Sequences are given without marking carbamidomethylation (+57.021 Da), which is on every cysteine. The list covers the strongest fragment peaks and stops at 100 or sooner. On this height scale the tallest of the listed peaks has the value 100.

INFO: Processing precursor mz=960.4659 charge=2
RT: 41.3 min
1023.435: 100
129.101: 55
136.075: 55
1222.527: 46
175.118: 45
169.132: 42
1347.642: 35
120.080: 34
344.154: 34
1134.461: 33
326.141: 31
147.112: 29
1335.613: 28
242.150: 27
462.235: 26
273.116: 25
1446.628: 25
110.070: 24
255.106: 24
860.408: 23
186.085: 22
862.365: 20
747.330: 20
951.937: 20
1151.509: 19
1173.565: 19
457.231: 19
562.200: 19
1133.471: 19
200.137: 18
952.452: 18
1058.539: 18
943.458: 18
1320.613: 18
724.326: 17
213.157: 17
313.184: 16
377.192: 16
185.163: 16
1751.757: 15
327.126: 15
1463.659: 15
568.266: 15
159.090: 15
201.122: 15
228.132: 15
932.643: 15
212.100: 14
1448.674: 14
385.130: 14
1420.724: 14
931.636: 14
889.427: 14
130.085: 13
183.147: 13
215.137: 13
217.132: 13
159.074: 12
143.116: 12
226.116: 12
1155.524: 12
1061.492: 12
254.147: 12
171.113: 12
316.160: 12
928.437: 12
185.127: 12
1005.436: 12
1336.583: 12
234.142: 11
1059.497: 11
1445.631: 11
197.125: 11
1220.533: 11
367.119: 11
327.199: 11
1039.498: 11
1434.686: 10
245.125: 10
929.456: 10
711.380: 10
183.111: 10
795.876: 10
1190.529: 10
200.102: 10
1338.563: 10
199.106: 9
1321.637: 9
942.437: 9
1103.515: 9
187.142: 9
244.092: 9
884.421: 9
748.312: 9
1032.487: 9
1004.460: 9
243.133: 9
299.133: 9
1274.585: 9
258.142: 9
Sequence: ANSAIQLAQPSDFDWEK (99%)
Modifications: none
Calculated mass: 1918.9061 Da
Assigned peaks: F immonium 120.08 | y1-H2O 129.10 | y1-NH3 130.09 | y1 147.11 | W immonium 159.09 | b2 186.09 | a3 245.13 | b3-H2O 255.11 | y2-H2O 258.14 | b3 273.12 | int(AIQ) 313.18 | a4 316.16 | b4-H2O 326.14 | b4-NH3 327.13 | b4 344.15 | b5 457.23 | y3 462.24 | b6-NH3 568.27 | y5 724.33 | parent-NH3^2+ 951.94 | y8-H2O 1005.44 | y8 1023.44 | y9-H2O 1133.47 | y9-NH3 1134.46 | y10 1222.53 | y11 1335.61 | y12-NH3 1446.63 | y12 1463.66

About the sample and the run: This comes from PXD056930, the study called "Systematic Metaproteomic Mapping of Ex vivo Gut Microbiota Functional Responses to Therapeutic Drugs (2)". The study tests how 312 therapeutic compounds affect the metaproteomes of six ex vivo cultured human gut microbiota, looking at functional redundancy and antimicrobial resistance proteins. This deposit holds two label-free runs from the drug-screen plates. Protein cleavage by trypsin. Data were collected with HCD fragmentation on Orbitrap Exploris 480.